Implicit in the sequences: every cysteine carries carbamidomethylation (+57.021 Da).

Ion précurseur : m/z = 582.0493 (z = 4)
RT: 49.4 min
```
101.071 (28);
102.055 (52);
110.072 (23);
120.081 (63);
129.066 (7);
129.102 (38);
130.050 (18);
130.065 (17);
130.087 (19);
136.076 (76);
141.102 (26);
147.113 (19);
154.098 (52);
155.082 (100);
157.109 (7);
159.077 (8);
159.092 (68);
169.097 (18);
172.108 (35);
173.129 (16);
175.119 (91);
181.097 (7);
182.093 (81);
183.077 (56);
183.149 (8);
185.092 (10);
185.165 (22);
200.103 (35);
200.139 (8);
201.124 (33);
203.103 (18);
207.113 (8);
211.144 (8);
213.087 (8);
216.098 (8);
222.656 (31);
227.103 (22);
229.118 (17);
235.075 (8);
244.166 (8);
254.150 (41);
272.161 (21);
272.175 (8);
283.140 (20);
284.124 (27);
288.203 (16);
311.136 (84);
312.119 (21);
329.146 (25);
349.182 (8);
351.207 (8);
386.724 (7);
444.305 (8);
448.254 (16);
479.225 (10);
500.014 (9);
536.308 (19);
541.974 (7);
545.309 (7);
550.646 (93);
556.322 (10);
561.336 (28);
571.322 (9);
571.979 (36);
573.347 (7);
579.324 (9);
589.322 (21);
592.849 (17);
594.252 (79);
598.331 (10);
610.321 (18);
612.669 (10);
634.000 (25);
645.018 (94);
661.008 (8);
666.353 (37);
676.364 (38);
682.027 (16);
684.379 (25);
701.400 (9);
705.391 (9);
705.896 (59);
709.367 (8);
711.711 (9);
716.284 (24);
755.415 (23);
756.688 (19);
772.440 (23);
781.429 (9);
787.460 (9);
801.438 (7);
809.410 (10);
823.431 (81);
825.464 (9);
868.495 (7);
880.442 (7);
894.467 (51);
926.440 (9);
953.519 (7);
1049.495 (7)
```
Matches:
- QAEPADM(+15.99)RPEIWIAQELRR [near certain]
Modified residues: oxidation on M7 | Error: -0.6 ppm | Share of listed intensity explained: 43% | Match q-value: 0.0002 | From protein: Bcl-2-like protein 11 (BCL2L11, O43521) | Position in protein: 136-154 | Precursor neutral mass: 2324.168 Da | Order not shown by the fragments: Q1-A2, M7-R8, P9-E10, W12-I13, L17-R18
Peaks accounted for:
  175.119 y1
  444.305 y3
  222.656 y3²⁺
  573.347 y4
  701.400 y5
  351.207 y5²⁺
  772.440 y6
  386.724 y6²⁺
  536.308 y8²⁺
  592.849 y9²⁺
  705.896 y11²⁺
  571.979 y13³⁺
  610.321 y14³⁺
  634.000 y15³⁺
  666.353 y16³⁺
  500.014 y16⁴⁺
  709.367 y17³⁺
  200.103 b2
  329.146 b3
  157.109 y1-H2O
  556.322 y4-NH3
  684.379 y5-NH3
  755.415 y6-NH3
  868.495 y7-NH3
  182.093 b2-H2O
  183.077 b2-NH3
  311.136 b3-H2O
  312.119 b3-NH3
  479.225 b5-H2O
  594.252 b6-H2O
  101.071 a1
  172.108 a2
  284.124 PAD internal
  102.055 imm(E)
  159.092 imm(W)

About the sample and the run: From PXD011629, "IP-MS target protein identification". Experimental condition: material: SDS-PAGE gel band of immunoprecipitate; treatment: immunoprecipitation with monoclonal antibody; extract: antibody pull-down, in-gel digest. Proteolysis: trypsin. Which fragmentation method? HCD.